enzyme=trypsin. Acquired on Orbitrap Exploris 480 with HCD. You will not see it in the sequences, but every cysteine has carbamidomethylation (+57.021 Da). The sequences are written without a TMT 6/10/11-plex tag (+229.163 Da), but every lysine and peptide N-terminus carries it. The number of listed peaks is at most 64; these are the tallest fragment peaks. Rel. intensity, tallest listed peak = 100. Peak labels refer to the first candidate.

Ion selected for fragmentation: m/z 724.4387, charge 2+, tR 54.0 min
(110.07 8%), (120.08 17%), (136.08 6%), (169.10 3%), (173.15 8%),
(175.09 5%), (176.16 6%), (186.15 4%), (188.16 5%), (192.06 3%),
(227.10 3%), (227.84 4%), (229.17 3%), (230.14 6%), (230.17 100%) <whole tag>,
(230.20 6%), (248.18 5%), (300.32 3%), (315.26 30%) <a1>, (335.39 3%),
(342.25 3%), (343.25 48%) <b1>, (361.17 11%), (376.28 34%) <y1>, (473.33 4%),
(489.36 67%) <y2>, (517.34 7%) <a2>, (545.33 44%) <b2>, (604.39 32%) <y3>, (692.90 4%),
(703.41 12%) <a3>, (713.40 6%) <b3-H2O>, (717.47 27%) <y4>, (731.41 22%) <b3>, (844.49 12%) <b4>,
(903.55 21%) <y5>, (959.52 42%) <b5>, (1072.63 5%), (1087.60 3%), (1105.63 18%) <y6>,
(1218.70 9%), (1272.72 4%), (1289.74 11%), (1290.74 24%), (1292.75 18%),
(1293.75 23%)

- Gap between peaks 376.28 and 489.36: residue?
  The step is 113.08; leucine or isoleucine (L/I) has residue mass 113.08 and matches it.

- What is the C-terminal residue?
  Lysine (K).

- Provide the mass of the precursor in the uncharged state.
  1446.863 Da, from (m/z − 1.00728) × 2.

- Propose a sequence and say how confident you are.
  #1 LW(ox)WLDLK (prob. 90%)

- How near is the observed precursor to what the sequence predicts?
  Computed m/z 724.4393, giving -0.8 ppm error.

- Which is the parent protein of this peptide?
  Hemopexin (HPX, P02790), residues 380 to 386.